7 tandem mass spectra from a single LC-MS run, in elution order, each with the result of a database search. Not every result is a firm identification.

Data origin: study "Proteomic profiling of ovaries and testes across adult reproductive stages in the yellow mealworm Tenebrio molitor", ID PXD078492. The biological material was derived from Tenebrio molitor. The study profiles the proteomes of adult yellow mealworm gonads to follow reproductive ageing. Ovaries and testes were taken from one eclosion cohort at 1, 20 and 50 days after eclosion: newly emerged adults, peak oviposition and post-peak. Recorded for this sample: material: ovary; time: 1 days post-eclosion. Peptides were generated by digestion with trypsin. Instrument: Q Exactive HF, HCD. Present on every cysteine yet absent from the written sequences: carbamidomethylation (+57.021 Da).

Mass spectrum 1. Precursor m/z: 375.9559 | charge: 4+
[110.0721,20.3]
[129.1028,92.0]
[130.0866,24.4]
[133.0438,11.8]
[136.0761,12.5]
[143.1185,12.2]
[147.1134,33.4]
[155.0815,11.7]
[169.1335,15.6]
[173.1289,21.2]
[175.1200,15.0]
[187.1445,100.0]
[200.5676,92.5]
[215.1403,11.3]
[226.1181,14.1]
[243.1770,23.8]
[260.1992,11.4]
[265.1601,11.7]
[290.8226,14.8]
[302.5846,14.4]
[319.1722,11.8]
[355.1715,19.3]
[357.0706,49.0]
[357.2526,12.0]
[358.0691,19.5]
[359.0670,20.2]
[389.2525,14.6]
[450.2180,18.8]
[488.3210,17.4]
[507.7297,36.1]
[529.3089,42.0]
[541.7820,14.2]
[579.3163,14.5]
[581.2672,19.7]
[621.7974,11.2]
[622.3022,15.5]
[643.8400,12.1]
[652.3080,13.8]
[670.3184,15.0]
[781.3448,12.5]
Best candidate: TIESRPEAEVNKK
Estimated confidence: probable, 85%
Annotation: 129.1028 [y1-18] | 130.0866 [y1-17] | 147.1134 [y1] | 187.1445 [a2] | 215.1403 [b2] | 389.2525 [y3] | 488.3210 [y4] | 579.3163 [y10(2+)] | 643.8400 [y11(2+)]

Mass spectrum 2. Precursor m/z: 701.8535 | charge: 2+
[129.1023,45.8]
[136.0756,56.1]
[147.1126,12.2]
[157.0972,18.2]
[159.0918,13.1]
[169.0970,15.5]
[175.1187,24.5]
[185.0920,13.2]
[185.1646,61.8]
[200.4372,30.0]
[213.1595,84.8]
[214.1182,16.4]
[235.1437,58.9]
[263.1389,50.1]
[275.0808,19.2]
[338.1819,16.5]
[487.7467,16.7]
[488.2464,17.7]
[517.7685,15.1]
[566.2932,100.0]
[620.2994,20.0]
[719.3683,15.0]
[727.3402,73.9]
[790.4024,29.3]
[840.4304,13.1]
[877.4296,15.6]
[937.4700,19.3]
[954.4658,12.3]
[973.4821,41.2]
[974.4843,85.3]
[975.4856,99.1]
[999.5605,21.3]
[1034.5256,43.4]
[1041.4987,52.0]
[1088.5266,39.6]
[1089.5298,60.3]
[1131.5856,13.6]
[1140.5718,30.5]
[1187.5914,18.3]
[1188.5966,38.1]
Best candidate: VYVSNIPYEYR
Estimated confidence: secure, 99%
Annotation: 136.0756 [imm. Y] | 175.1187 [y1] | 235.1437 [a2] | 263.1389 [b2] | 338.1819 [y2] | 488.2464 [internal NIPY] | 727.3402 [y5] | 840.4304 [y6] | 954.4658 [y7] | 1041.4987 [y8] | 1140.5718 [y9]

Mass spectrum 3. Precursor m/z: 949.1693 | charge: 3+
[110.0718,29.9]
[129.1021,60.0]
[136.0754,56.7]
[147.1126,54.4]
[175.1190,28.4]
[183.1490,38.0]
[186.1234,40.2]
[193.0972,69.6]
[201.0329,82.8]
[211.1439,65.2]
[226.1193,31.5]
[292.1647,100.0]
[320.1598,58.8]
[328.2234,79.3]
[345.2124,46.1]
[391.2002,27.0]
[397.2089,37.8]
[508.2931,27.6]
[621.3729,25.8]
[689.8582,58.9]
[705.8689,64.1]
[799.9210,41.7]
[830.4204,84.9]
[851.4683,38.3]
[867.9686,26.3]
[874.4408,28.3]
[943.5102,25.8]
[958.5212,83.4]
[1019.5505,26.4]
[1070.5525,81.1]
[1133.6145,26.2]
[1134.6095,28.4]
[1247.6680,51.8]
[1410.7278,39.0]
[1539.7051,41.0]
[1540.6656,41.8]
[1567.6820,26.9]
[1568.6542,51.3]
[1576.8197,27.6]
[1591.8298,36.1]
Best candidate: AVSIHITEPAIDPVTSQQPSEKELQK
Estimated confidence: probable, 90%
Annotation: 110.0718 [imm. H] | 129.1021 [y1-18] | 147.1126 [y1] | 397.2089 [internal PAID] | 508.2931 [b5] | 621.3729 [b6] | 799.9210 [y14(2+)] | 851.4683 [b8] | 943.5102 [parent-17(3+)] | 958.5212 [y8] | 1019.5505 [b10] | 1247.6680 [b12]

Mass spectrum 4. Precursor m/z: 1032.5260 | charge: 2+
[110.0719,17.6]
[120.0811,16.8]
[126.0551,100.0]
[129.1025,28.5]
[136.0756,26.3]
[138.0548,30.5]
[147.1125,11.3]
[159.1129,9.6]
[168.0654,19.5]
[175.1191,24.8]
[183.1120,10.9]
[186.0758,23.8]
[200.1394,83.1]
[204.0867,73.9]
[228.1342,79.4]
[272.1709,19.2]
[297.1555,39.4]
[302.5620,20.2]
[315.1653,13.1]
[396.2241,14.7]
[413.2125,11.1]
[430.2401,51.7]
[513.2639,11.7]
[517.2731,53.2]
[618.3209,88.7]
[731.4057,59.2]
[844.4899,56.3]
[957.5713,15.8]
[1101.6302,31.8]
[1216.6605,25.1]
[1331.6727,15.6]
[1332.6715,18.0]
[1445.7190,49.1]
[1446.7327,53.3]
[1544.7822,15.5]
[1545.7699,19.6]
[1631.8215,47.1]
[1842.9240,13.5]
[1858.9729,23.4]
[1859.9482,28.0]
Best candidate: unidentified

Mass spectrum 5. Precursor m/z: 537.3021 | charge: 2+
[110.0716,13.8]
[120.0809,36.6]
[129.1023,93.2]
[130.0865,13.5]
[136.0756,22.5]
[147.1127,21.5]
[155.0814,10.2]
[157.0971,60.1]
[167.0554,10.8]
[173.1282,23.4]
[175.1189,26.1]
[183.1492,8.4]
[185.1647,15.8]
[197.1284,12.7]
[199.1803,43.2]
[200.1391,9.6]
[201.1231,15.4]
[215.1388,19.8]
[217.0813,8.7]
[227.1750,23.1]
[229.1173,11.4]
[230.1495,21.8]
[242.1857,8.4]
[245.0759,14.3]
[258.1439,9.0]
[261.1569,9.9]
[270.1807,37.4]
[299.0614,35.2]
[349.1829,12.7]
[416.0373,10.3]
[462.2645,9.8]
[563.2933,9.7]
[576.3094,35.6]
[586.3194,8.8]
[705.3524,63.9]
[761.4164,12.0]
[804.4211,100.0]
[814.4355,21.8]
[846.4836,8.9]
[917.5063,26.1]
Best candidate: unknown

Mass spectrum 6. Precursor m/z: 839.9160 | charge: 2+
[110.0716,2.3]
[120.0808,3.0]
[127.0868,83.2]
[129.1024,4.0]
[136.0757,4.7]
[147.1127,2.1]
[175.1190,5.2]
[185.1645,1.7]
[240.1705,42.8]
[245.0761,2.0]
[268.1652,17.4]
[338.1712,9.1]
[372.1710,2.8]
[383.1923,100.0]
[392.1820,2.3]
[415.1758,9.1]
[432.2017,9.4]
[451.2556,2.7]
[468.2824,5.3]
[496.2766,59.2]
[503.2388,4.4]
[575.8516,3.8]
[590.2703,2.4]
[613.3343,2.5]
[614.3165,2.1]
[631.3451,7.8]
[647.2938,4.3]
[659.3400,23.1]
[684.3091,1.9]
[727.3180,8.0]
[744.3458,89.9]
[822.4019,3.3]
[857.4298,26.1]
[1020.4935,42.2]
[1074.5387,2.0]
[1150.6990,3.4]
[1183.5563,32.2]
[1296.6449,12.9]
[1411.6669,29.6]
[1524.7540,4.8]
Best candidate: none found

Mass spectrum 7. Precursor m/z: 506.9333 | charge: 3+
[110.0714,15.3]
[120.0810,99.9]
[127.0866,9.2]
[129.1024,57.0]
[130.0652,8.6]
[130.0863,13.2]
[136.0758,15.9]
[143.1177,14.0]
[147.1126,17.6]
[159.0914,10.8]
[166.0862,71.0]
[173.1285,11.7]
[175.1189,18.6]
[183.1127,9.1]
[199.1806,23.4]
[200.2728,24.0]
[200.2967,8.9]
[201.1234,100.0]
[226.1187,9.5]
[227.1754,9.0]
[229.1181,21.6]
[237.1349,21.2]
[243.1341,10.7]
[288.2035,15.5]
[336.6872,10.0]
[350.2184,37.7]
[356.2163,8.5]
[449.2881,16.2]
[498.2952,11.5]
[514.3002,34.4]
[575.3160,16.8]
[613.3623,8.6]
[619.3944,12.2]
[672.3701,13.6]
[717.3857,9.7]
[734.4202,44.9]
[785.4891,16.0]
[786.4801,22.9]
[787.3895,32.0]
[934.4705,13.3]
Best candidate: none found